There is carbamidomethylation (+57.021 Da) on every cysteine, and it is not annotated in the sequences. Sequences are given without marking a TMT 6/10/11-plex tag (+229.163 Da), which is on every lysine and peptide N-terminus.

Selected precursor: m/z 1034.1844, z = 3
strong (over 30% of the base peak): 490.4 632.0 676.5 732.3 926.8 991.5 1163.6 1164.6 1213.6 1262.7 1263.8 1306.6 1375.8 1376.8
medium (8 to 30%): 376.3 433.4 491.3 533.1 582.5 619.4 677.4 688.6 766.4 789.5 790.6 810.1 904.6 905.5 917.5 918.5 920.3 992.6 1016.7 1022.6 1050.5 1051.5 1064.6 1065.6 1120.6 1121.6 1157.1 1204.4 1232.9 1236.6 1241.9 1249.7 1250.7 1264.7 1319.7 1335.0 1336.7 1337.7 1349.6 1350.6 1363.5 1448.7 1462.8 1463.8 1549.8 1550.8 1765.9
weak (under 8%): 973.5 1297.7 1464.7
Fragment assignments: y5+ (676.5); b10+ (1262.7); b9+ (1163.6); b10+ isotope (1263.8); b11+ (1375.8); y3+ (490.4); y8+ (991.5); b11+ isotope (1376.8); b9+ isotope (1164.6); b23++ (1306.6); b16++ (926.8); b5+ (732.3); b10++ (632.0); y7+ (904.6); y5+ isotope (677.4); b9++ (582.5); y11+ (1336.7); y6+ (789.5); b11++ (688.6); y9+ (1120.6); b12+ (1462.8); b12+ isotope (1463.8); b22++ (1241.9); y11+ isotope (1337.7); b7+ (917.5); y8+ isotope (992.6); b25++ or y25-H2O++ (1363.5); b8+ (1064.6); y4+ (619.4); b24++ (1335.0); y7+ isotope (905.5); y16++ (920.3); y9+ isotope (1121.6); y10+ (1249.7); b7+ isotope (918.5); y2+ (433.4); y6+ isotope (790.6); y1+ (376.3); y10+ isotope (1250.7); b13+ isotope (1550.8); y3+ isotope (491.3); b14-H2O++ (810.1); b8+ isotope (1065.6); b13-H2O++ (766.4); b13+ (1549.8); y11-NH3+ (1319.7); y8-H2O+ (973.5)
Plausible peptides: {"QASSEGQFVVLSSSQSEESDLGEGGK": "firm, 99%"}
Modified residues: only the fixed ones
Molecular formula: C124[13C]8H212N32[15N]2O51
Precursor mass error: +2.1 ppm
Intensity explained: 83%
Backbone bonds with an ion: 19 of 25
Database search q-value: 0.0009
Protein match: DCC-interacting protein 13-alpha (APPL1, Q9UKG1)
Position in protein: 678-703
Protein's organism: Homo sapiens
Termini: one end was not made by the enzyme
Order not fixed by the main ion series: Q1-E5, G6-Q7, S14-Q15

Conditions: The biological material was derived from Homo sapiens. Recorded for this sample: run type: fraction series; strain: Jurkat; material: cells; health: T-cell acute lymphoblastic leukemia cell line; time: 4 hours; tmt channels: vehicle (DMSO) x3, ALV1 1 µM, ALV2 1 µM; fraction: 22. The sample was digested using trypsin. Mass spectrometer Orbitrap Fusion Lumos, fragmentation CID. Fragment tolerance: 0.5 m/z.